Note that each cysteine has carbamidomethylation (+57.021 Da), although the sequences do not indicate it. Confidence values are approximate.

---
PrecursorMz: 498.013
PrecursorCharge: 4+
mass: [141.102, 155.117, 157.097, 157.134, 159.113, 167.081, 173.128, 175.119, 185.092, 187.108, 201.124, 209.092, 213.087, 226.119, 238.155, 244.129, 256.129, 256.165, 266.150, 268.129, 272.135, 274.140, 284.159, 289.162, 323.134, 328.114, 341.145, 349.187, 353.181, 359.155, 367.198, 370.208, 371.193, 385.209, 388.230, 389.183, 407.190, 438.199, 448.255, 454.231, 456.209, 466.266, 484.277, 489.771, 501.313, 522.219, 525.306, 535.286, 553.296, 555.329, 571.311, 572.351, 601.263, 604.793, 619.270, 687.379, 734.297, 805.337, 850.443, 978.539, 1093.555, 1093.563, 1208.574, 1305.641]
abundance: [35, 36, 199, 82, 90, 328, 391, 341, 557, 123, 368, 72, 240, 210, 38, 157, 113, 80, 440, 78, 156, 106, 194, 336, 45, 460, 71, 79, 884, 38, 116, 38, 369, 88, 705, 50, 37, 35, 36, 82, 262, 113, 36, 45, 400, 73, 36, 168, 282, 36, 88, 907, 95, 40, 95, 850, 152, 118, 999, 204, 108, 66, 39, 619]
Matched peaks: 175.119 y1 +R | 289.162 y2 +N | 388.230 y3 +V | 501.313 y4 +L | 572.351 y5 +A | 687.379 y6 +D | 850.443 y7 +Y | 978.539 y8 +K | 489.771 y8++ | 1093.563 y9 +D | 604.793 y10++ +D | 1305.641 y11 +P | 201.124 b2 +VT | 385.209 b4 +PS | 484.277 b5 +V | 571.311 b6 +S | 272.135 y2-NH3 | 555.329 y5-NH3 | 367.198 b4-H2O | 466.266 b5-H2O | 553.296 b6-H2O | 173.128 a2 | 157.097 int. PS-CO | 159.113 int. SV-CO | 167.081 int. PS-H2O | 185.092 int. PS | 187.108 int. SV | 213.087 int. PD | 244.129 int. DK | 256.129 int. SVS-H2O | 266.150 int. PSV-H2O | 274.140 int. SVS | 284.159 int. PSV | 328.114 int. PDD | 359.155 int. DDK | 371.193 int. PSVS | 407.190 int. DKY | 456.209 int. PDDK | 522.219 int. DDKY | 619.270 int. PDDKY | 734.297 int. PDDKYD
Match: VTPSVSIPDDKYDALVNR
Match confidence: 99%
Mods: none
Formula: C87H141N23O30
Monoisotopic mass: 1988.0215 Da
Intensity explained: 82%
Bonds covered: 15 of 17
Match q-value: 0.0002
Observed mass: 1988.023 Da

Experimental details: The material is from Verticillium dahliae JR2. Recorded for this sample: strain: JR2; material: mycelium; medium: potato dextrose medium; time: 5 days growth; extract: GFP-Trap pull-down eluate. Enzyme used for proteolysis: trypsin. MS used: Q Exactive HF. Fragments with a clear isotope pattern were recalculated as singly charged ions.